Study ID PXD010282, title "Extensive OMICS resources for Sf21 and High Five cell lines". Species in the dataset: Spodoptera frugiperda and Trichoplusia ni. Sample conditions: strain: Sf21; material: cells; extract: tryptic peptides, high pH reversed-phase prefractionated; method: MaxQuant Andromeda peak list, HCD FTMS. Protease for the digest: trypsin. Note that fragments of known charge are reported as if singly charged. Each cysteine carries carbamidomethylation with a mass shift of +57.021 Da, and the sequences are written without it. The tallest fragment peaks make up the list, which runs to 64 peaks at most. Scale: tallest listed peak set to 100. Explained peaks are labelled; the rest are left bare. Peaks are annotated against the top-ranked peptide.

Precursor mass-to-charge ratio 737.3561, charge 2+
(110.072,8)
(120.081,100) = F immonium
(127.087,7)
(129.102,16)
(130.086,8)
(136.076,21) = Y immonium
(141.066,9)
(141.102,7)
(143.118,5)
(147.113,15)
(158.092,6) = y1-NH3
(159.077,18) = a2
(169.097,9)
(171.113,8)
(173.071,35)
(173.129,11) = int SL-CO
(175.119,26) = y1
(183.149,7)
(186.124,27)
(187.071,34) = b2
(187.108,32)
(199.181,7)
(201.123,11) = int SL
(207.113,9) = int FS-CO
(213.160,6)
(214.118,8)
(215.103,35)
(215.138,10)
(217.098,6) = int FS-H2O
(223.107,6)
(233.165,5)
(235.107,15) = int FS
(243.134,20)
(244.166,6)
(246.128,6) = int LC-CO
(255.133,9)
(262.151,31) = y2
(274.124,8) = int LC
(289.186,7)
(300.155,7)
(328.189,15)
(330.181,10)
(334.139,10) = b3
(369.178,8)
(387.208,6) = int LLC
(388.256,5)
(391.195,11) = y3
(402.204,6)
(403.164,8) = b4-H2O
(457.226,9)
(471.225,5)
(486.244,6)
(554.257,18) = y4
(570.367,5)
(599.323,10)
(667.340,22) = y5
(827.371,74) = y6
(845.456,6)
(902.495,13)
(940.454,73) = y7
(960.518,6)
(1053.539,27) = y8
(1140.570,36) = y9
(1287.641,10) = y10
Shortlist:
* GEFSLLCLYESR (confident, 99%)
Formula: C65H100N16O21S; Calculated mass: 1472.6970 Da; Mass error: +0.5 ppm; Backbone bonds with an ion: 10 of 11; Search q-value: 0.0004